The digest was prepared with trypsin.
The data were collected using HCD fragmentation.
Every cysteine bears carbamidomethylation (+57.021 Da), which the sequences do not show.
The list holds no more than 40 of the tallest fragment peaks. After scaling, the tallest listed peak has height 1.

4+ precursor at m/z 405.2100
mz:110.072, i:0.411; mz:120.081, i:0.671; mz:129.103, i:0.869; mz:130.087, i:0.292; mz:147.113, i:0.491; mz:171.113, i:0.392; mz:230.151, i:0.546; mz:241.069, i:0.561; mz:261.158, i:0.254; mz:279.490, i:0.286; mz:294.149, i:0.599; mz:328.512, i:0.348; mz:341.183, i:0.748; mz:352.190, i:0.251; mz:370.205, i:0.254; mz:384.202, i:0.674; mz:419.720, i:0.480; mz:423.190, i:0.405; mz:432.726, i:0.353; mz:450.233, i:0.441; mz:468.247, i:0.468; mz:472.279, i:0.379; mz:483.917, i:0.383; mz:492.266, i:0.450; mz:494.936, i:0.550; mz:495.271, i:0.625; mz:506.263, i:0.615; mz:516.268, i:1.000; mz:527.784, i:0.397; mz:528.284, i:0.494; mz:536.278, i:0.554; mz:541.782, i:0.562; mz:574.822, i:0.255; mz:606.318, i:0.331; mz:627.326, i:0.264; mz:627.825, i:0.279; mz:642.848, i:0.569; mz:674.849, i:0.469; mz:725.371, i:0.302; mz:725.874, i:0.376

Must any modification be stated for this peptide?
Yes. Modification entry: oxidation on M12.

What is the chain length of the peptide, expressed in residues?
Residues: 13.

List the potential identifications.
APTHQRFPFLEM(+15.99)K, 99%

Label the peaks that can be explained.
147.113,y_1
294.149,y_2
423.190,y_3
536.278,y_4
606.318,y_9++
674.849,y_10++
450.233,y_10+++
725.371,y_11++
483.917,y_11+++
516.268,y_12+++
419.720,b_7++
468.247,b_8++
541.782,b_9++
129.103,y_1-H2O
130.087,y_1-NH3
230.151,y_2-CH4SO
472.279,y_4-CH4SO
642.848,y_10-CH4SO++
110.072,H immonium
120.081,F immonium
725.874,y_11++ 13C

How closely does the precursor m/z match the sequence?
Error in ppm: -1.5 (calculated m/z 405.2106).

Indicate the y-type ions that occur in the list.
y1, y2, y3, y4, y9, y10, y11 and y12.

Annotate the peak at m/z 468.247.
That's b_8++ at m/z 468.247, in other words the first 8 residues (APTHQRFP), charge 2+.